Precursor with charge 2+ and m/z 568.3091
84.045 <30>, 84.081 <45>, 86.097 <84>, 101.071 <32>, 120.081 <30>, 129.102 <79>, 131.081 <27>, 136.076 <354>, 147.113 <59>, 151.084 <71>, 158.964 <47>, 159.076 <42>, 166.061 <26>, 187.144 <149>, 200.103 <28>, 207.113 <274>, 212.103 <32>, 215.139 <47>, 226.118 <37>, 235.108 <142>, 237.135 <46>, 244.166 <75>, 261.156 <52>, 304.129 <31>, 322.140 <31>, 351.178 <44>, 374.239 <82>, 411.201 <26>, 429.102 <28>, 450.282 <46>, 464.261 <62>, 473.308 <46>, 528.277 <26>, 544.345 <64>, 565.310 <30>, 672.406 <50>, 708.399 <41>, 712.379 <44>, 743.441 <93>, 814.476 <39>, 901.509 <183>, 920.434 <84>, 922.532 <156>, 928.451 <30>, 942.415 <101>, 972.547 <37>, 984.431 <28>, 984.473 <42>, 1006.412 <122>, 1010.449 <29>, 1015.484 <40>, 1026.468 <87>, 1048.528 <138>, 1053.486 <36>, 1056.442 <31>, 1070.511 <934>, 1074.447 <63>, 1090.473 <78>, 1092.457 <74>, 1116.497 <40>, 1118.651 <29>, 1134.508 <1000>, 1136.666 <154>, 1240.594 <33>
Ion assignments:
immonium Q-17 84.045
immonium K-17 84.081
immonium L/I 86.097
immonium Q 101.071
y1-18 129.102
immonium Y 136.076
y1 147.113
a2 207.113
b2 235.108
y2 261.156
b3-18 304.129
b3 322.140
y3 374.239
y4 473.308
y5 544.345
y6 672.406
y7 743.441
y8 814.476
y9 901.509
y10 972.547
Best candidate: YASAAQAVLNK, 99%
Formula: C50H82N14O16 | Share of listed intensity explained: 29% | Bond coverage: 10 of 10 | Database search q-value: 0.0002 | From protein: 3-hydroxybutyryl-CoA dehydratase (NVIE_008340, A0A060HPB6) | Species: Nitrososphaera viennensis | Measured neutral mass: 1134.604 Da | Order not shown by the fragments: none

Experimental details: Material from Nitrososphaera viennensis EN76 was analysed. Sample conditions: strain: EN76; material: membrane fraction; medium: freshwater medium with ammonium chloride and pyruvate; setting: continuous bioreactor culture; extract: n-dodecyl-beta-D-maltoside solubilised membrane proteins, gel bands. The enzyme used for digestion was trypsin. The measurements were made on Q Exactive HF. Fragment m/z values are singly charged equivalents where a charge could be assigned, and as recorded otherwise.